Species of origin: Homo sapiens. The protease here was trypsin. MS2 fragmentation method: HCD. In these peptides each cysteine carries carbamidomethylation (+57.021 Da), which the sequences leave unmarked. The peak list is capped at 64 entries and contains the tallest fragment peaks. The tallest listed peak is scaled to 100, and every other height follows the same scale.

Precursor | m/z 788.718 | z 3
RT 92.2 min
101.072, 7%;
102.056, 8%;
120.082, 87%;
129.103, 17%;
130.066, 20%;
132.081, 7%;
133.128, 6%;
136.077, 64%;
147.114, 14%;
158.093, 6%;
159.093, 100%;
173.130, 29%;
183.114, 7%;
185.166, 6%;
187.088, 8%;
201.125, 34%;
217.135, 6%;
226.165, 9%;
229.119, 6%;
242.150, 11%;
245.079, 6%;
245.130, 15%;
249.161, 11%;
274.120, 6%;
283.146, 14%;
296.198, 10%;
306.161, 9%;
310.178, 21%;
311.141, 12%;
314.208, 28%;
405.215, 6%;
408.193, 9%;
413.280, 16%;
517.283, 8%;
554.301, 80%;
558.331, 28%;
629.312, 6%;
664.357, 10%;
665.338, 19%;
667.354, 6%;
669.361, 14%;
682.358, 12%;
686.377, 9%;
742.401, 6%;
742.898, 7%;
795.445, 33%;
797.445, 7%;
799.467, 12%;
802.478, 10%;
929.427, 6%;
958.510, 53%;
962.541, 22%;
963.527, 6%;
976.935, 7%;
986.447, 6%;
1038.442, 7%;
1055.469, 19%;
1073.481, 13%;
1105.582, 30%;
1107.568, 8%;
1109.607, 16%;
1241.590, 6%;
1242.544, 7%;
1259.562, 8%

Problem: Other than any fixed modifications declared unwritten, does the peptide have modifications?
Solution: No, there is none to report.

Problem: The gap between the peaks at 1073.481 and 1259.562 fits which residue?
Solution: The residue mass of tryptophan (W) is 186.079, which matches the gap of 186.081.

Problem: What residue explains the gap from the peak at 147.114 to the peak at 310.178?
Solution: That is a gap of 163.064, so it matches tyrosine (Y) (residue mass 163.063).

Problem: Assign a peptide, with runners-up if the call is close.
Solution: VTLDEAGNEGSWFYIQPFYK
Estimated probability: 99%

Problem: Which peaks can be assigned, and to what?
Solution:
  159.09 imm W
  120.08 imm F
  554.30 y4
  136.08 imm Y
  958.51 y7
  201.13 b2
  795.45 y6
  1105.58 y8
  173.13 a2
  314.21 b3
  310.18 y2
  665.34 y5-NH3
  1055.47 b11-H2O
  129.10 y1-H2O
  245.13 int(PF)
  283.15 int(FY-CO)
  147.11 y1
  1073.48 b11
  682.36 y5
  311.14 int(FY)
  242.15 int(IQ)
  296.20 b3-H2O
  408.19 int(PFY)
  102.06 imm E
  1259.56 b12
  101.07 imm Q
  183.11 b2-H2O
  1242.54 b12-NH3
  217.14 int(PF-CO)
  629.31 b6
  405.22 int(YIQ)
  245.08 int(DE)
  929.43 b9
  986.45 b10
  229.12 int(LD)
  274.12 int(SW)

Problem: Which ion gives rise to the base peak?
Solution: The ion at m/z 159.093 is imm W, corresponding to the immonium ion of tryptophan.

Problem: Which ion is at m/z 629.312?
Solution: m/z 629.312 is due to b6, that is, the first 6 residues (VTLDEA), charge 1+.

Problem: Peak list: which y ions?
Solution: y1, y2, y4, y5, y6, y7 and y8.